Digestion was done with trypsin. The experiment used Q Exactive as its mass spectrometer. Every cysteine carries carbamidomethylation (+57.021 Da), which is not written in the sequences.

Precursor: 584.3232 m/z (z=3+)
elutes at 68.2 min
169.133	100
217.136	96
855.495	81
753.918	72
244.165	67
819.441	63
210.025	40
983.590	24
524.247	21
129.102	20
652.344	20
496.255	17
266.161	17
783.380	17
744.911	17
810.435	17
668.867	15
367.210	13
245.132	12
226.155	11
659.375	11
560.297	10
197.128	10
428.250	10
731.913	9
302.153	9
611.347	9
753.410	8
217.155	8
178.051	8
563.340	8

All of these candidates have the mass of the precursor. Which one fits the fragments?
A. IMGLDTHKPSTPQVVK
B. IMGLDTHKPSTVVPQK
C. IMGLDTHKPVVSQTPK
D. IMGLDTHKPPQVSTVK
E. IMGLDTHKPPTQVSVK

Answer: C (IMGLDTHKPVVSQTPK).

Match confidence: 0.99
Assigned peaks: 244.165 y2 | 560.297 y5 | 659.375 y6 | 855.495 y8 | 428.250 y8++ | 983.590 y9 | 611.347 y11++ | 668.867 y12++ | 753.918 y14++ | 819.441 y15++ | 245.132 b2 | 302.153 b3 | 129.102 y1-H2O | 226.155 y2-H2O | 744.911 y14-H2O++ | 810.435 y15-H2O++ | 217.136 a2 | 169.133 int. PV-CO | 197.128 int. PV | 266.161 int. HK | 367.210 int. THK